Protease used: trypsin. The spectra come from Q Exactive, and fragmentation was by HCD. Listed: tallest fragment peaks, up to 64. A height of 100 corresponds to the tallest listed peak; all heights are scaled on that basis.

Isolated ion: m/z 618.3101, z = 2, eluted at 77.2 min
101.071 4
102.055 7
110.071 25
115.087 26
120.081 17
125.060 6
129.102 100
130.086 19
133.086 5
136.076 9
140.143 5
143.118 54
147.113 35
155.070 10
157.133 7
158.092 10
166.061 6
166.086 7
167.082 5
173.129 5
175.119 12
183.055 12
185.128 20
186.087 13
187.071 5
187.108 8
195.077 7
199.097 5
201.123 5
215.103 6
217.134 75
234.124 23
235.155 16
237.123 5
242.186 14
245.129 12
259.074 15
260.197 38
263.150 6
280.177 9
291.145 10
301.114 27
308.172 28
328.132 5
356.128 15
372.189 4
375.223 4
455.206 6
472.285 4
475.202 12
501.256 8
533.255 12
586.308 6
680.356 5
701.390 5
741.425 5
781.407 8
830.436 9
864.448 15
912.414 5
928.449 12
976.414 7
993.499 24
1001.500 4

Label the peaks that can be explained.
129.102 is y(1)-H2O; 143.118 is a(1); 260.197 is y(2); 147.113 is y(1); 308.172 is b(2); 110.071 is H immonium; 130.086 is y(1)-NH3; 120.081 is F immonium; 864.448 is y(8)-CH4SO; 242.186 is y(2)-H2O; 928.449 is y(8); 533.255 is y(9)++; 280.177 is a(2); 501.256 is y(9)-CH4SO++; 781.407 is y(7); 976.414 is b(8); 586.308 is precursor-CH4SO++; 455.206 is b(3); 912.414 is b(8)-CH4SO; 680.356 is y(6); 375.223 is y(3); 1001.500 is y(9)-CH4SO

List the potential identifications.
[Carbamidomethyl]-LHM[Oxidation]TGTFDLK (0.85) / another sequence or form (0.15)

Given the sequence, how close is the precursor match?
The deviation from the calculated m/z of 618.3081 is +3.3 ppm.

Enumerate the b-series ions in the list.
b2, b3 and b8.

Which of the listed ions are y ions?
y1, y2, y3, y6, y7, y8 and y9.